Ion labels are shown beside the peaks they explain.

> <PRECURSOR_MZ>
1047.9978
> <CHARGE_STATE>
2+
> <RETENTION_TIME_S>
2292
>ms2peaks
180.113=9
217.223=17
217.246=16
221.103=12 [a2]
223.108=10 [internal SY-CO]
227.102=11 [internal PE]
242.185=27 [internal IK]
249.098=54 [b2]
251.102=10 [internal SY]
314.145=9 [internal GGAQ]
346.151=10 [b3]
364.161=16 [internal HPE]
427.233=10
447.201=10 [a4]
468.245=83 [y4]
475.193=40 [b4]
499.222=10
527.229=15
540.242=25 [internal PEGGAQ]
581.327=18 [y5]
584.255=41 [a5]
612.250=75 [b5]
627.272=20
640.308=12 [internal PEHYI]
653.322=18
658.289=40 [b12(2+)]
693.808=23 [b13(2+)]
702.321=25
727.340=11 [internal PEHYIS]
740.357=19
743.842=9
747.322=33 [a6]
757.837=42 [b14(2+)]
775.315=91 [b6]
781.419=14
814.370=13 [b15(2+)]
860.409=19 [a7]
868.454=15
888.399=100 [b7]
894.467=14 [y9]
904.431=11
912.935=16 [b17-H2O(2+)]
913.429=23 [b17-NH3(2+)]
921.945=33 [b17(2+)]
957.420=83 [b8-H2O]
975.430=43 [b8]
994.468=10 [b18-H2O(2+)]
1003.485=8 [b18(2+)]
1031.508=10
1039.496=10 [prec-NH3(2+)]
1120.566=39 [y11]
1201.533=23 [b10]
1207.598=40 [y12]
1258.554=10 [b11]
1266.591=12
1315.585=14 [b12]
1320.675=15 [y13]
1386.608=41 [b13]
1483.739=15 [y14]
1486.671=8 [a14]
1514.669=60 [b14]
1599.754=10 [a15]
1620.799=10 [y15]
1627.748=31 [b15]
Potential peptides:
#1 (-17.03)-QHPEHYISPEGGAQIKSYA (prob. 99%)
Elemental formula: C94H135N25O30
Calculated mass: 2093.9807 Da
Precursor error: +0.2 ppm
Share of listed intensity explained: 86%
Bonds covered: 15 of 18
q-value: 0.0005
Taxon: Hermetia illucens

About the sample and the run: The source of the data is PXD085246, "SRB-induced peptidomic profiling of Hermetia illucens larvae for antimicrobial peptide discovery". The sample analysed here came from Hermetia illucens. Sample details: material: whole larvae; time: fifth-instar larvae, 24 h after challenge; treatment: untreated control; extract: 8 M urea lysate, ultrafiltration filtrate (peptides). The workflow contained no protease digestion step. Spectra were acquired by HCD fragmentation; the instrument was Q Exactive HF-X.